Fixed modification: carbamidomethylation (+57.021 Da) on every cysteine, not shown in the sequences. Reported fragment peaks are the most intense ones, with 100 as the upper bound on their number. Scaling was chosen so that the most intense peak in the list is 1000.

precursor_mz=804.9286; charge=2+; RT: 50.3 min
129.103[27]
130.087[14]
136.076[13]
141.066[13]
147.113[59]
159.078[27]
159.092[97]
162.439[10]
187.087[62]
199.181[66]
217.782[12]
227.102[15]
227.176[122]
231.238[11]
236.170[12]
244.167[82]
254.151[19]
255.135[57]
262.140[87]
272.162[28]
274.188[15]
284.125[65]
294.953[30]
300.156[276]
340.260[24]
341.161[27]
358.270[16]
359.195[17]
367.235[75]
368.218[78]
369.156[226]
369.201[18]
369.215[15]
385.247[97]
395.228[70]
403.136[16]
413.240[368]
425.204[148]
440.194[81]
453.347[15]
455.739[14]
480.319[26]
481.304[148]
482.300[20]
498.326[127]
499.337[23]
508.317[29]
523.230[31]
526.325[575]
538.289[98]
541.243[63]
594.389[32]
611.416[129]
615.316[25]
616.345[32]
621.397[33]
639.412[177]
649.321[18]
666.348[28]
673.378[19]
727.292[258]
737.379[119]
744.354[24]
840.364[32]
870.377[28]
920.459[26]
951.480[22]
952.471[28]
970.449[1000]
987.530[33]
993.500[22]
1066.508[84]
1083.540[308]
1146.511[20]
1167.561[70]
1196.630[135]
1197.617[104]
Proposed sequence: N(+0.98)ALLLLPEEQQDPK (confidence 0.99)
Theoretical neutral mass: 1607.8407 Da
Precursor mass error: +1.2 ppm
Source protein: CCR4-NOT transcription complex subunit 10 (CNOT10, Q9H9A5)
Residues: 467-480
Taxon: Homo sapiens
Precursor neutral mass: 1607.843 Da
Peak annotations:
129.103: y1-H2O
130.087: y1-NH3
147.113: y1
159.078: a2
199.181: int. LL-CO
227.102: int. PE
227.176: int. LL
244.167: y2
272.162: a3
300.156: b3
340.260: int. LLL
359.195: y3
385.247: a4
395.228: b4-H2O
413.240: b4
453.347: int. LLLL
508.317: b5-H2O
526.325: b5
611.416: a6
615.316: y5
621.397: b6-H2O
639.412: b6
727.292: int. PEEQQD
744.354: y6
970.449: y8
1066.508: y9-NH3
1083.540: y9
1196.630: y10

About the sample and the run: The sample comes from Homo sapiens. Peptides were generated by digestion with trypsin. Fragment ions were generated by HCD.